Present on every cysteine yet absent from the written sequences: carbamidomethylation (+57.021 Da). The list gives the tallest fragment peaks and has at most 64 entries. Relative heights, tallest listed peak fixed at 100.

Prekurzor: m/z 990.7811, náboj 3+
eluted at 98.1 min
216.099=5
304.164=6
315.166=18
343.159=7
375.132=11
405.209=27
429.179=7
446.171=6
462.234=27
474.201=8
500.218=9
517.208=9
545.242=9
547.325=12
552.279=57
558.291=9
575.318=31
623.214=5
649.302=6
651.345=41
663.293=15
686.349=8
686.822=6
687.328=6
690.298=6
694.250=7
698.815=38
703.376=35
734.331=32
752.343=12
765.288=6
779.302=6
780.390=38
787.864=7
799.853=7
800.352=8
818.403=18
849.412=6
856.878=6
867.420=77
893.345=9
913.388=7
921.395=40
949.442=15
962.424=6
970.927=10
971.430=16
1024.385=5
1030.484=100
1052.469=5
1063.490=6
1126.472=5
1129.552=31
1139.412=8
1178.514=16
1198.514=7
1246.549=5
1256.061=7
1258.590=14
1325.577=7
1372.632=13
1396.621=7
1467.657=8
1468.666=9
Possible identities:
1. TNVFLQDMNDFAAMNEVYSEIFTDR, 99%
Mods: none; Formula: C130H192N32O44S2; Monoisotopic mass: 2969.3212 Da; Precursor error: +0.1 ppm; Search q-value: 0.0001; Measured neutral mass: 2969.321 Da; Residues the ladder does not order: T1-N2, I21-R25
Peaks accounted for: 1030.484 [y8], 867.420 [y7], 651.345 [y5], 780.390 [y6], 703.376 [b6], 575.318 [b5], 1129.552 [y9], 462.234 [b4], 315.166 [b3], 818.403 [b7], 1178.514 [b10], 949.442 [b8], 1258.590 [y10], 1372.632 [y11], 752.343 [y12^2+], 547.325 [a5], 375.132 [internal QDM], 1468.666 [b13 M+1], 558.291 [b5-17], 474.201 [internal MNEV], 1467.657 [b13], 686.349 [b6-17], 1198.514 [y20^2+], 1396.621 [b12], 1325.577 [b11], 343.159 [internal NEV], 787.864 [y13^2+], 687.328 [y11^2+ M+1], 1063.490 [b9], 446.171 [internal AMNE], 686.822 [y11^2+], 849.412 [y7-18], 1246.549 [y21-17^2+], 216.099 [b2]

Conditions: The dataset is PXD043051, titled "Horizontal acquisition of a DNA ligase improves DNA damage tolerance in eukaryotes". Sample from Adineta vaga. Sample details: material: whole animal soluble protein extract. The digestion used trypsin. The mass spectrometer was timsTOF Pro.